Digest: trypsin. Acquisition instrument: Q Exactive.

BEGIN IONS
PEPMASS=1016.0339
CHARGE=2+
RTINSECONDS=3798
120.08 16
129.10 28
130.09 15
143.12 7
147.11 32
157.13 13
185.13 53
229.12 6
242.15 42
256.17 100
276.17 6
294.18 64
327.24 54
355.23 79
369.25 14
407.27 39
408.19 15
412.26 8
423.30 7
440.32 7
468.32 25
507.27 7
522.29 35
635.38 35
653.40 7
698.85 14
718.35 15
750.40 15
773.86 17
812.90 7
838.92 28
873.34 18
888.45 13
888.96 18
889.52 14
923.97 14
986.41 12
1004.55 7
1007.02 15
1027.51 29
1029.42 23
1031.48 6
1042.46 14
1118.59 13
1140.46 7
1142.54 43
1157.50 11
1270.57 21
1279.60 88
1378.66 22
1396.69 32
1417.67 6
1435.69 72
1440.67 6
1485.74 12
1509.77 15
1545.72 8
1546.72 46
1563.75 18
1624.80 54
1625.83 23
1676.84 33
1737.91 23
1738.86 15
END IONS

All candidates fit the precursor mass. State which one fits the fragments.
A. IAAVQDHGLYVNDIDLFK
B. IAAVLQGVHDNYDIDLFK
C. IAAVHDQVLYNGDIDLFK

B

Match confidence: 99%
Assigned peaks: {"256.17": "b(3)", "1279.60": "y(10)", "355.23": "b(4)", "1435.69": "y(12)", "294.18": "y(2)", "327.24": "a(4)", "1624.80": "b(15)", "185.13": "b(2)", "1546.72": "y(13)-NH3", "1142.54": "y(9)", "242.15": "internal LQ", "407.27": "y(3)", "522.29": "y(4)", "635.38": "y(5)", "1676.84": "y(14)", "1396.69": "b(13)", "147.11": "y(1)", "1027.51": "y(8)", "838.92": "y(14)^2", "129.10": "y(1)-H2O", "468.32": "b(5)", "1737.91": "b(16)", "1378.66": "y(11)", "888.96": "y(15)^2 isotope", "1563.75": "y(13)", "773.86": "y(13)-NH3^2", "120.08": "Imm-F", "1509.77": "b(14)", "130.09": "y(1)-NH3", "1007.02": "precursor-H2O^2", "718.35": "y(12)^2", "750.40": "y(6)", "889.52": "b(9)", "923.97": "y(16)^2", "698.85": "b(13)^2", "157.13": "a(2)", "1118.59": "b(11)", "888.45": "y(15)^2", "1545.72": "y(13)-H2O", "412.26": "internal AVLQ", "812.90": "b(15)^2", "653.40": "b(7)", "1004.55": "b(10)", "440.32": "a(5)", "229.12": "internal DI", "1417.67": "y(12)-H2O", "276.17": "y(2)-H2O"}